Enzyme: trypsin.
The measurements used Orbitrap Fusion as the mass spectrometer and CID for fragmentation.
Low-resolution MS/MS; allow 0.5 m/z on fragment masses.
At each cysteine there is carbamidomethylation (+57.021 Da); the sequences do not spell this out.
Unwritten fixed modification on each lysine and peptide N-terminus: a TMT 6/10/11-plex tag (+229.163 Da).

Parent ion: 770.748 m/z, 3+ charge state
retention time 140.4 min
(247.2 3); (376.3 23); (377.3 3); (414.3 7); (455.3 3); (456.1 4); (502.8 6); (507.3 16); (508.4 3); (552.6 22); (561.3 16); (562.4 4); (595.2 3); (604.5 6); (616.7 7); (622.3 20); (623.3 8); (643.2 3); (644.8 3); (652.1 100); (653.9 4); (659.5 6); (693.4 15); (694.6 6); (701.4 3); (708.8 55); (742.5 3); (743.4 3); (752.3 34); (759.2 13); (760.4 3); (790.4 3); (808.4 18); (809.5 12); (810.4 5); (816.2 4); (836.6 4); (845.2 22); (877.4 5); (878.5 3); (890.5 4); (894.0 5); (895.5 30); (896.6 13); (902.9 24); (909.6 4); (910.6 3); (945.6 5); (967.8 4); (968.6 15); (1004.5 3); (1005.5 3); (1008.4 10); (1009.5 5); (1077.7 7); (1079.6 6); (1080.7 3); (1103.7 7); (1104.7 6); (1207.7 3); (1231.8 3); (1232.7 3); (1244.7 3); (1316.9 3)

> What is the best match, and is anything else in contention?
AIFPTMNVQALSDADMK
Match confidence: near certain, 99%

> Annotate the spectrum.
- y1, 376.3
- y2, 507.3
- y3, 622.3
- y4, 693.4
- y5, 808.4
- y6, 895.5
- y7, 1008.4
- y8, 1079.6
- y9, 1207.7
- y10^2, 653.9
- b2, 414.3
- b3, 561.3
- b6, 890.5
- b7, 1004.5
- b8, 1103.7
- b8^2, 552.6
- b10^2, 652.1
- b11^2, 708.8
- b12^2, 752.3
- b14^2, 845.2
- b15^2, 902.9
- y5-18, 790.4
- y6-18, 877.4
- y1 M+1, 377.3
- y2 M+1, 508.4
- b3 M+1, 562.4
- y3 M+1, 623.3
- y4 M+1, 694.6
- y6 M+1, 896.6
- y7 M+1, 1009.5
- y8 M+1, 1080.7

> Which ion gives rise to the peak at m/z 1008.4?
m/z 1008.4 = y7; the last 7 residues (LSDADMK), charge 1+.

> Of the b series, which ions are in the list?
b2, b3, b6, b7, b8, b10, b11, b12, b14 and b15.